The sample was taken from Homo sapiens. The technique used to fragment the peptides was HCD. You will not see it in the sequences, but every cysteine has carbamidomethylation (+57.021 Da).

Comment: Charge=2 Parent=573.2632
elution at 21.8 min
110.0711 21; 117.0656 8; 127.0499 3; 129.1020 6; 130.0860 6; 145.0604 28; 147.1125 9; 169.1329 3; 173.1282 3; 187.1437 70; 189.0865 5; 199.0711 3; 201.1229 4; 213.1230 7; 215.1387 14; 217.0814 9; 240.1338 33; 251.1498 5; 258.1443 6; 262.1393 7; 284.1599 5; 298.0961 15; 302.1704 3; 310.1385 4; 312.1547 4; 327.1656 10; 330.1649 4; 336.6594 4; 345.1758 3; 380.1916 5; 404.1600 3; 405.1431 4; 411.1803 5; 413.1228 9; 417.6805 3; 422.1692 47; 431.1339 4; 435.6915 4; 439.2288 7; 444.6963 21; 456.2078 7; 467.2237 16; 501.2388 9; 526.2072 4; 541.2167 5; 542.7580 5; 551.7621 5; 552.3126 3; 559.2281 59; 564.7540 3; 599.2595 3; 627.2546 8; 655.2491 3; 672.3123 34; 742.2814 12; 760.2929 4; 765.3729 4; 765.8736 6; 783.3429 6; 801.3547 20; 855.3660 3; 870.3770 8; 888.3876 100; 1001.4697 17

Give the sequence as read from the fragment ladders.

The 2+ precursor at m/z 573.2632 corresponds to a neutral mass of 1144.512 Da.

The y ions, taken from the C-terminus, build up from water plus a proton (19.018):
y1 147.1125: +128.0947 = K
y2 262.1393: +115.0268 = D
y3 422.1692: +160.0299 = C(+57.02)
y4 559.2281: +137.0589 = H
y5 672.3123: +113.0842 = L/I
y6 801.3547: +129.0424 = E
y7 888.3876: +87.0329 = S
y8 1001.4697: +113.0821 = L/I
What remains between the final y ion and the whole peptide (MH+)? 144.05 = possibly G + S

Take a proton (1.007) as the start and read the b series from the N-terminus:
b? 145.0604: +144.0531 = possibly G + S
b? 258.1443: +113.0839 = L/I
b? 345.1758: +87.0315 = S

From these steps alone: [gap 144.0531]LSELHCDK. I and L are not distinguished.

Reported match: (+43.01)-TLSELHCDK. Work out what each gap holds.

The gap of 144.0531 is (+43.01)-T, calculated 144.053.
Calculated mass 1144.518 Da; observed 1144.512 Da.

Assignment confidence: 99%
Fragment ions: 110.0711 = Imm-H; 117.0656 = a1; 129.1020 = y1-H2O; 130.0860 = y1-NH3; 145.0604 = b1; 147.1125 = y1; 173.1282 = internal LS-CO; 189.0865 = internal SE-CO; 199.0711 = internal SE-H2O; 201.1229 = internal LS; 217.0814 = internal SE; 240.1338 = b2-H2O; 251.1498 = internal LH; 258.1443 = b2; 262.1393 = y2; 298.0961 = internal HC; 312.1547 = internal LSE-H2O; 327.1656 = b3-H2O; 330.1649 = internal LSE; 336.6594 = y5(2+); 345.1758 = b3; 380.1916 = internal ELH; 404.1600 = y3-H2O; 405.1431 = y3-NH3; 411.1803 = internal LHC; 413.1228 = internal HCD; 422.1692 = y3; 435.6915 = y7-H2O(2+); 444.6963 = y7(2+); 456.2078 = b4-H2O; 467.2237 = internal SELH; 501.2388 = y8(2+); 526.2072 = internal LHCD; 541.2167 = y4-H2O; 559.2281 = y4; 564.7540 = parent-NH3(2+); 672.3123 = y5; 783.3429 = y6-H2O; 801.3547 = y6; 870.3770 = y7-H2O; 888.3876 = y7; 1001.4697 = y8